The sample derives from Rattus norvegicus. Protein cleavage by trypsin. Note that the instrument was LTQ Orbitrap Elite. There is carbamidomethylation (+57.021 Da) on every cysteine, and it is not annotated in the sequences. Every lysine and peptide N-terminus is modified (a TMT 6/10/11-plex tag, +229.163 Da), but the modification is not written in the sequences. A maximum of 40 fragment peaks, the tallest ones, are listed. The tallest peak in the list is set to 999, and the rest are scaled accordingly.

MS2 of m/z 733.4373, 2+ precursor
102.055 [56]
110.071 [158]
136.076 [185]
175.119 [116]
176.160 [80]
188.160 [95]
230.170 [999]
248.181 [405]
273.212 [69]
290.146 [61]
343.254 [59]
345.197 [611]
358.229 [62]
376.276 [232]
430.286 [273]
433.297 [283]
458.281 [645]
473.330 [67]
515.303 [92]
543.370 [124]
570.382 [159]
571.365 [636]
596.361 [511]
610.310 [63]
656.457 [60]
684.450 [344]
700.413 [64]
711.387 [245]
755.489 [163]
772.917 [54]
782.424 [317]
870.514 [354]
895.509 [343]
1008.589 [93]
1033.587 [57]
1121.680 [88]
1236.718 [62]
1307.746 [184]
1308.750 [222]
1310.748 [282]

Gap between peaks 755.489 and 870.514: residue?
Here the gap is 115.025, a match for aspartate (D) with its residue mass of 115.027.

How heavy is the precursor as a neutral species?
1464.860 Da, the result of (m/z minus 1.00728) times 2.

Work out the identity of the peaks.
376.28 (y1), 433.30 (y2), 596.36 (y3), 711.39 (y4), 782.42 (y5), 895.51 (y6), 1008.59 (y7), 1121.68 (y8), 345.20 (b1), 458.28 (b2), 571.37 (b3), 684.45 (b4), 755.49 (b5), 870.51 (b6), 1033.59 (b7), 430.29 (a2), 543.37 (a3), 656.46 (a4), 136.08 (imm Y), 230.17 (tag ion)

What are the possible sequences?
DLILADYGK (0.99)

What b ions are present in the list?
b1, b2, b3, b4, b5, b6 and b7.

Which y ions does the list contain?
y1, y2, y3, y4, y5, y6, y7 and y8.

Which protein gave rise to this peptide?
Pre-mRNA-processing-splicing factor 8 (Prpf8, G3V6H2), residues 1985 to 1993.